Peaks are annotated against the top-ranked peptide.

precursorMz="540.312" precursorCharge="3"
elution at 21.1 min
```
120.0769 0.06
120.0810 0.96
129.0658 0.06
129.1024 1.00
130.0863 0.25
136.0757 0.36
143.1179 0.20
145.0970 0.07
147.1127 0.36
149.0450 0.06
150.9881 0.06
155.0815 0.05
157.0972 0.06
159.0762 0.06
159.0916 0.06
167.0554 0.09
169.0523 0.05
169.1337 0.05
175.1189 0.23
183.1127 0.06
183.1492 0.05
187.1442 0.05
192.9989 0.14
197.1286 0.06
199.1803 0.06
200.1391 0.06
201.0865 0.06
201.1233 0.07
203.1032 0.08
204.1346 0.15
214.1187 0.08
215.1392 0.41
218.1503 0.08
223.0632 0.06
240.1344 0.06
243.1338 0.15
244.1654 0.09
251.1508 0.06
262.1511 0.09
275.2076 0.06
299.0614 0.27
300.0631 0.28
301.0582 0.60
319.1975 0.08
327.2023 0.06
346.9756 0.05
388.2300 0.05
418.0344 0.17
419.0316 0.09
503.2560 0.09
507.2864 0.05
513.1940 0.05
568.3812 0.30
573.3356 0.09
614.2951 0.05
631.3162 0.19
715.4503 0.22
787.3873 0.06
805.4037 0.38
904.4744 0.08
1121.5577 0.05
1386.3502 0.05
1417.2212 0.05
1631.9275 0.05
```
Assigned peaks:
120.0810	imm(F)
129.1024	y1-H2O
130.0863	y1-NH3
147.1127	y1
275.2076	y2
327.2023	internal IVN
568.3812	b5
715.4503	b6
787.3873	y8-H2O
805.4037	y8
904.4744	y9
Best candidate: KIVNLFVGTADDAKK
Certainty: 90%
Molecular formula: C73H123N19O22; Monoisotopic mass: 1617.9090 Da; Matched intensity: 39%; Bonds covered: 5 of 14; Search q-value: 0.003; Organism: Roseburia intestinalis; Observed mass: 1617.914 Da; Order not fixed by the main ion series: K1-L5, G8-A13

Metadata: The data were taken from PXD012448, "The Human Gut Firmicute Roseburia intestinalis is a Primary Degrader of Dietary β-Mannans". The sample comes from Roseburia intestinalis L1-82. Conditions of this sample: strain: L1-82; genome: PRJNA30005; medium: YCFA with 0.5% acetylated galactoglucomannan; time: mid-exponential phase. Proteolysis was carried out with trypsin. MS/MS on Q Exactive, fragmentation by HCD.